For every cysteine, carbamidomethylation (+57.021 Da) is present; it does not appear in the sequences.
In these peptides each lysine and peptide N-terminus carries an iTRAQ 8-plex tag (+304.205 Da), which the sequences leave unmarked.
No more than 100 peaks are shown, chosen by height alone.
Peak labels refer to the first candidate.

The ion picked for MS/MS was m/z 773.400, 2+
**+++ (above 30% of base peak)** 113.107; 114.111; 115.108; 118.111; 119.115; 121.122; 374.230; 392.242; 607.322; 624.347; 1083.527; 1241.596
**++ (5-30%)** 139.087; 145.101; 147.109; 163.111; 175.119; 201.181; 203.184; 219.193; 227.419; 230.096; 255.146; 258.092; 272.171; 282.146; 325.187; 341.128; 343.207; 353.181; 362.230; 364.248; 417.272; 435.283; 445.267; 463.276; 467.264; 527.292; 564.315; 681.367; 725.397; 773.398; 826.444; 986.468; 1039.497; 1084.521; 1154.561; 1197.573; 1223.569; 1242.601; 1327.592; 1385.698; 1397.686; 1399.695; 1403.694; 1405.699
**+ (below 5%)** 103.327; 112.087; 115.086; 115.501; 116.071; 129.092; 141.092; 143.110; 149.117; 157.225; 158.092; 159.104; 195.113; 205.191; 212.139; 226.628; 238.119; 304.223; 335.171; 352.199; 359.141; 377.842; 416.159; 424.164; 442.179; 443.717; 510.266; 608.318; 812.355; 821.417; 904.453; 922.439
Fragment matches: 113.107: tag reporter, 115.108: tag reporter, 1083.527: y10, 118.111: tag reporter, 121.122: tag reporter, 114.111: tag reporter, 392.242: b1, 624.347: y6, 119.115: tag reporter, 607.322: y6-NH3, 463.276: b2, 1154.561: y11, 773.398: prec²⁺, 435.283: a2, 255.146: y2-NH3, 272.171: y2, 353.181: internal PPSA, 725.397: y7, 445.267: b2-H2O, 826.444: y8, 986.468: y9, 175.119: y1, 343.207: y3, 1084.521: y10 M+1, 258.092: internal PC, 527.292: y5, 364.248: a1, 282.146: internal PPS, 341.128: internal PCT-H2O, 230.096: internal PC-CO, 112.087: imm. R-NH3, 359.141: internal PCT, 904.453: b6-H2O, 510.266: y5-NH3, 821.417: b5, 195.113: internal PP, 158.092: y1-NH3
Assignment: SAPCTTPPSAPR, 0.99
Calculated mass: 1544.7924 Da
Cleavages seen: 10 of 11
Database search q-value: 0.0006
Observed mass: 1544.785 Da
Residues the ladder does not order: P8-S9

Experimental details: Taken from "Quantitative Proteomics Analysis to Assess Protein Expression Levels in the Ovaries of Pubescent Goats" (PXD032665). The sample was prepared from Capra hircus. Sample conditions: strain: Anhui white goat; material: ovary; itraq mix: prepubertal and pubertal ovaries. The proteins were cleaved with trypsin. Which instrument? Q Exactive HF.